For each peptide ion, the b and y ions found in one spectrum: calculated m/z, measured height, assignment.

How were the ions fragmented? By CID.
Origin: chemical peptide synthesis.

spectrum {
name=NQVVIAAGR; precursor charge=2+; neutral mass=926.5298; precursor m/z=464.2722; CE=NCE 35
mz        INTENSITY label
175.119   2         y1
232.140   7         y2
243.109   57        b2
244.153   6         y5 2+
293.687   1         y6 2+
303.178   13        y3
342.177   52        b3
343.221   9         y7 2+
374.215   24        y4
407.251   38        y8 2+
441.246   28        b4
487.299   47        y5
554.330   15        b5
586.367   90        y6
625.367   9         b6
685.436   100       y7
696.404   5         b7
753.425   3         b8
813.494   1         y8
}

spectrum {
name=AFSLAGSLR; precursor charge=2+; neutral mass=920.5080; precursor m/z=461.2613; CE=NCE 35
mz        INTENSITY label
175.119   2         y1
219.113   27        b2
252.150   1         y5 2+
288.203   7         y2
306.145   14        b3
308.692   1         y6 2+
352.208   7         y7 2+
375.235   10        y3
419.229   14        b4
425.743   4         y8 2+
432.257   100       y4
490.266   39        b5
503.294   67        y5
547.287   6         b6
616.378   20        y6
634.320   2         b7
703.410   94        y7
747.404   2         b8
850.478   1         y8
}

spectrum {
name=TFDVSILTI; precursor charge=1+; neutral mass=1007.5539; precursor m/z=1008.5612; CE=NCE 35
mz        INTENSITY label
346.234   3         y3
364.150   15        b3
459.318   3         y4
463.219   9         b4
546.350   56        y5
550.251   7         b5
645.418   85        y6
663.335   53        b6
760.445   43        y7
776.419   91        b7
877.467   100       b8
}

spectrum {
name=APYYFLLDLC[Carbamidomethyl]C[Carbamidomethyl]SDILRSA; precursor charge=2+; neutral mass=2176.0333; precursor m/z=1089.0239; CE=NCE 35
mz        INTENSITY label
332.160   1         b3
333.188   5         y3
446.272   10        y4
495.224   7         b4
541.242   1         y9 2+
559.356   16        y5
642.292   11        b5
655.297   2         y11 2+
674.383   10        y6
755.376   25        b6
761.415   15        y7
768.381   1         y13 2+
868.460   31        b7
921.446   30        y8
923.447   4         y15 2+
983.487   32        b8
1000.984  53        b16 2+
1004.979  2         y16 2+
1044.500  23        b17 2+
1053.505  8         y17 2+
1081.476  14        y9
1096.571  4         b9
1194.561  51        y10
1256.602  10        b10
1309.588  100       y11
1416.633  4         b11
1422.672  60        y12
1503.665  3         b12
1535.756  32        y13
1618.692  8         b13
1682.824  20        y14
1731.776  10        b14
1844.860  8         b15
1845.887  14        y15
}

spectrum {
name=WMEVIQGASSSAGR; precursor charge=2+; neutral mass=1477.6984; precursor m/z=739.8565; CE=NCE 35
mz        INTENSITY label
232.140   3         y2
303.178   5         y3
318.127   10        b2
318.159   10        y7 2+
390.210   10        y4
447.170   22        b3
467.241   1         y10 2+
477.242   22        y5
546.238   28        b4
564.274   44        y6
581.297   4         y12 2+
635.311   19        y7
646.817   2         y13 2+
659.322   35        b5
692.332   100       y8
787.381   35        b6
820.391   90        y9
844.402   8         b7
915.439   24        b8
933.475   81        y10
1002.471  13        b9
1032.543  32        y11
1089.503  5         b10
1161.586  46        y12
1176.535  4         b11
1247.573  5         b12
1292.626  2         y13
1304.594  2         b13
}

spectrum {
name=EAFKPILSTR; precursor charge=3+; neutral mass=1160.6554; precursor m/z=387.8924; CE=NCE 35
mz        INTENSITY label
175.119   3         y1
182.103   11        y3 2+
201.087   2         b2
238.629   23        b4 2+
238.645   23        y4 2+
276.167   9         y2
287.155   1         b5 2+
295.187   1         y5 2+
343.697   23        b6 2+
343.713   23        y6 2+
348.155   1         b3
363.199   100       y3
400.239   1         b7 2+
407.761   24        y7 2+
443.755   1         b8 2+
476.250   35        b4
476.283   35        y4
481.295   12        y8 2+
494.279   1         b9 2+
573.303   1         b5
589.367   1         y5
686.387   1         b6
686.420   1         y6
799.471   1         b7
}

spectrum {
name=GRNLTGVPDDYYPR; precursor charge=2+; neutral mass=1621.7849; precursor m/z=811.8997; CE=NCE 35
mz        INTENSITY label
272.172   3         y2
328.173   2         b3
398.227   1         b8 2+
435.235   2         y3
441.257   1         b4
455.741   1         b9 2+
463.206   1         y7 2+
513.254   1         b10 2+
541.251   1         y9 2+
542.305   1         b5
594.786   1         b11 2+
598.298   100       y4
599.326   35        b6
648.317   1         y11 2+
676.318   1         b12 2+
698.394   10        b7
705.338   1         y12 2+
713.325   48        y5
724.844   1         b13 2+
783.389   1         y13 2+
795.447   9         b8
828.352   1         y6
910.474   50        b9
925.405   23        y7
1024.473  3         y8
1025.501  83        b10
1081.495  6         y9
1182.543  5         y10
1188.564  4         b11
1295.627  2         y11
1351.628  8         b12
1409.670  5         y12
1448.680  1         b13
}

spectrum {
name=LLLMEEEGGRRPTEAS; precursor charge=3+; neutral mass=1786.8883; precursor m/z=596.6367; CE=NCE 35
mz        INTENSITY label
177.087   1         y2
227.175   7         b2
340.259   2         b3
407.177   1         y4
408.720   1         y7 2+
437.230   1         y8 2+
465.741   1         y9 2+
471.300   1         b4
504.230   1         y5
530.263   1         y10 2+
564.790   1         b10 2+
642.840   1         b11 2+
659.305   7         y12 2+
660.331   1         y6
724.825   22        y13 2+
729.385   1         b6
781.367   100       y14 2+
806.412   1         b14 2+
816.432   1         y7
837.909   5         y15 2+
841.930   5         b15 2+
858.428   1         b7
873.454   1         y8
915.449   1         b8
930.475   1         y9
972.471   1         b9
1059.518  1         y10
}

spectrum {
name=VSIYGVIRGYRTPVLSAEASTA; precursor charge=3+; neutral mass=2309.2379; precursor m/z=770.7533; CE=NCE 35
mz        INTENSITY label
278.135   2         y3
300.192   1         b3
349.172   1         y4
463.255   1         b4
473.279   1         b9 2+
478.214   3         y5
520.277   2         b5
549.251   3         y6
554.811   1         b10 2+
619.345   1         b6
632.862   9         b11 2+
636.284   5         y7
683.354   8         y13 2+
683.385   8         b12 2+
711.865   7         y14 2+
731.912   8         b13 2+
732.429   8         b7
749.368   9         y8
781.446   20        b14 2+
789.915   2         y15 2+
837.988   39        b15 2+
846.457   3         y16 2+
848.436   1         y9
881.504   11        b16 2+
888.530   4         b8
917.023   18        b17 2+
924.502   9         y18 2+
945.489   3         y10
945.552   3         b9
981.544   70        b18 2+
1006.034  10        y19 2+
1017.063  95        b19 2+
1046.536  10        y11
1060.579  100       b20 2+
1062.576  9         y20 2+
1106.092  2         y21 2+
1108.615  1         b10
1111.102  7         b21 2+
1264.716  1         b11
1365.701  1         y13
1365.764  1         b12
1422.722  1         y14
}

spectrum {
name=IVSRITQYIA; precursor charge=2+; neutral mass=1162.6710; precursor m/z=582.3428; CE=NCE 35
mz        INTENSITY label
203.139   2         y2
213.160   1         b2
285.192   1         b5 2+
300.192   1         b3
366.202   5         y3
399.745   1         b7 2+
456.293   2         b4
476.267   1         y8 2+
481.277   53        b8 2+
494.261   3         y4
537.819   100       b9 2+
569.377   2         b5
595.309   1         y5
670.425   3         b6
708.393   1         y6
798.483   13        b7
864.494   1         y7
951.526   2         y8
961.547   31        b8
1050.594  1         y9
1074.631  1         b9
}